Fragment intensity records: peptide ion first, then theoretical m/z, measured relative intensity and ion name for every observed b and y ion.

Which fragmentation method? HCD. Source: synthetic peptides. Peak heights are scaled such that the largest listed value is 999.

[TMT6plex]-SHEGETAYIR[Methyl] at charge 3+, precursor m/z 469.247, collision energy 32
189.135 430 y1
227.634 410 b2^2+
292.156 579 b3^2+
302.219 170 y2
317.202 180 b1
320.666 789 b4^2+
385.188 599 b5^2+
412.219 50 y7^2+
435.711 240 b6^2+
454.261 999 b2
465.282 599 y3
471.230 80 b7^2+
536.319 619 y4
583.304 150 b3
637.367 719 y5
640.325 130 b4
766.409 170 y6
769.368 160 b5
823.431 460 y7
952.473 80 y8

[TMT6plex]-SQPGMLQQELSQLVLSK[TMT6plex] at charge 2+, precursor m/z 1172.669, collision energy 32
317.202 240 b1
376.276 340 y1
445.261 999 b2
463.308 569 y2
576.392 619 y3
599.335 60 b4
675.460 300 y4
730.376 260 b5
788.544 210 y5
843.460 290 b6
916.603 130 y6
950.542 400 y15^2+
971.518 230 b7
1003.635 240 y7
1014.572 40 y16^2+
1099.577 110 b8
1116.719 180 y8
1228.619 150 b9
1245.762 110 y9
1341.703 90 b10
1373.820 110 y10
1428.735 50 b11
1501.879 80 y11
1556.794 30 b12
1614.963 40 y12
1669.878 40 b13
1768.947 40 b14
1900.078 80 y15

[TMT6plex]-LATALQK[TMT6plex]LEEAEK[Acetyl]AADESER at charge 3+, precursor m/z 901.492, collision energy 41
175.119 699 y1
304.162 60 y2
343.254 639 b1
391.194 370 y3
414.291 440 b2
515.339 380 b3
520.236 999 y4
586.376 430 b4
592.892 300 b7^2+
635.263 100 y5
649.434 120 b8^2+
699.460 230 b5
706.300 110 y6
713.955 170 b9^2+
777.337 140 y7
778.477 220 b10^2+
813.995 100 b11^2+
827.519 140 b6
878.516 180 b12^2+
938.479 20 y14^2+
947.443 170 y8
963.569 60 b13^2+
999.088 30 b14^2+
1002.508 30 y15^2+
1034.606 10 b15^2+
1059.050 30 y16^2+
1076.485 70 y9
1092.120 30 b16^2+
1094.568 40 y17^2+
1145.092 30 y18^2+
1147.523 160 y10
1180.611 50 y19^2+
1184.777 20 b7
1264.678 30 b19^2+
1276.565 100 y11
1405.608 100 y12
1518.692 80 y13

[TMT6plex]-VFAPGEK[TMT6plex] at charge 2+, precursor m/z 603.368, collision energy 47
329.239 999 b1
376.276 599 y1
476.307 759 b2
505.318 90 y2
547.344 270 b3
562.340 180 y3
659.393 839 y4
730.430 160 y5
877.498 70 y6

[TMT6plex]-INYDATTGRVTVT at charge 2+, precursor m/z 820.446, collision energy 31
219.134 40 y2
320.182 20 y3
343.254 719 b1
457.297 230 b2
575.351 10 y5
611.325 400 b9^2+
620.361 110 b3
632.373 60 y6
660.859 90 b10^2+
711.383 410 b11^2+
733.420 70 y7
735.387 999 b4
760.917 759 b12^2+
806.425 150 b5
834.468 90 y8
905.505 799 y9
907.472 160 b6
1008.520 70 b7
1020.532 100 y10
1065.541 30 b8
1183.595 110 y11
1297.638 370 y12
1421.759 10 b11

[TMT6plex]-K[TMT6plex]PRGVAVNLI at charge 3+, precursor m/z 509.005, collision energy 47
132.102 340 y1
245.186 100 y2
294.218 90 b1^2+
342.744 10 b2^2+
420.795 150 b3^2+
449.305 110 b4^2+
498.840 410 b5^2+
534.358 999 b6^2+
583.892 270 b7^2+
587.428 210 b1
640.914 539 b8^2+
996.672 20 b5
1067.709 50 b6
1280.820 10 b8

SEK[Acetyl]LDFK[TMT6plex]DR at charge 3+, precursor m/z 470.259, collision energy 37
175.119 979 y1
217.082 150 b2
290.146 90 y2
324.206 50 y3^2+
387.187 130 b3
397.740 829 y4^2+
455.253 669 y5^2+
511.795 999 y6^2+
596.848 699 y7^2+
617.829 40 b8^2+
661.369 90 y8^2+
909.499 20 y5

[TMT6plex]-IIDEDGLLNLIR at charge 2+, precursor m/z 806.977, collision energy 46
175.119 999 y1
288.203 140 y2
343.254 819 b1
401.287 130 y3
456.338 270 b2
515.330 80 y4
571.365 579 b3
628.414 60 y5
700.408 140 b4
741.498 20 y6
798.520 739 y7
815.435 360 b5
872.456 799 b6
913.547 80 y8
985.540 310 b7
1042.589 160 y9
1098.624 40 b8
1157.616 40 y10
1212.667 30 b9
1270.700 50 y11
1438.835 20 b11

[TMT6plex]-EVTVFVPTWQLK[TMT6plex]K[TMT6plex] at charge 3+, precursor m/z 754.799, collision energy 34
359.213 310 b1
367.270 50 y2^2+
376.276 200 y1
423.812 80 y3^2+
458.281 230 b2
487.842 110 y4^2+
559.329 190 b3
580.881 180 y5^2+
631.405 20 y6^2+
658.397 450 b4
679.932 999 y7^2+
729.466 160 y8^2+
733.534 180 y2
803.000 210 y9^2+
805.466 509 b5
846.618 150 y3
852.534 60 y10^2+
903.058 120 y11^2+
904.534 470 b6
944.061 100 b12^2+
952.592 110 y12^2+
974.676 80 y4
1102.635 40 b8
1160.756 30 y5
1261.803 40 y6
1358.856 160 y7